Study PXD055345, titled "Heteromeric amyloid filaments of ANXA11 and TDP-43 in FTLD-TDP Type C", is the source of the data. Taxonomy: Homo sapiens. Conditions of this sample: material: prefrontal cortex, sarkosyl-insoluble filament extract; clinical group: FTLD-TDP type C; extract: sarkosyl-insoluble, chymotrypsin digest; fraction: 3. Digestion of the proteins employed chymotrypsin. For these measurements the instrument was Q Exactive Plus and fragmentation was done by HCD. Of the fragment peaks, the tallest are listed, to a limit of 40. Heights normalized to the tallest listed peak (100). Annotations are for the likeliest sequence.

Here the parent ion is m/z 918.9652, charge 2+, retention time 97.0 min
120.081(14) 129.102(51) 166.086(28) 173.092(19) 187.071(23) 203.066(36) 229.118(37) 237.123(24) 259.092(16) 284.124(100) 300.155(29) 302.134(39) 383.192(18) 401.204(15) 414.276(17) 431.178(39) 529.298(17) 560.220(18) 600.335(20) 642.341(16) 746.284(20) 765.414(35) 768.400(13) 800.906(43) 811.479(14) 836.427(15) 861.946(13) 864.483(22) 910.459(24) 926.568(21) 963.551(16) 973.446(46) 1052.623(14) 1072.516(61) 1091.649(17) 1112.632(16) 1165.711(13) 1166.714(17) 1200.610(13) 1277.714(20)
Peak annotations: y1 166.086, y2 237.123, y7 765.414, y8 864.483, y9 963.551, y10 1091.649, y12 1277.714, y14²⁺ 768.400, b2 203.066, b3 302.134, b4 431.178, b5 560.220, b7 746.284, b9 973.446, b10 1072.516, b11 1200.610, b15²⁺ 800.906, b16²⁺ 836.427, b3-H2O 284.124, precursor-NH3²⁺ 910.459, TA internal 173.092, EG internal 187.071, VE internal 229.118, EE internal 259.092, ALD internal 300.155, TALD internal 401.204, immonium F 120.081
Putative peptide: DSVEEGEKVVKTALDAF
Reliability: confident
Modifications: none
Chemical formula: C80H129N19O30
Monoisotopic mass: 1835.9153 Da
Precursor error: +0.3 ppm
Intensity explained: 76%
Taxon: Homo sapiens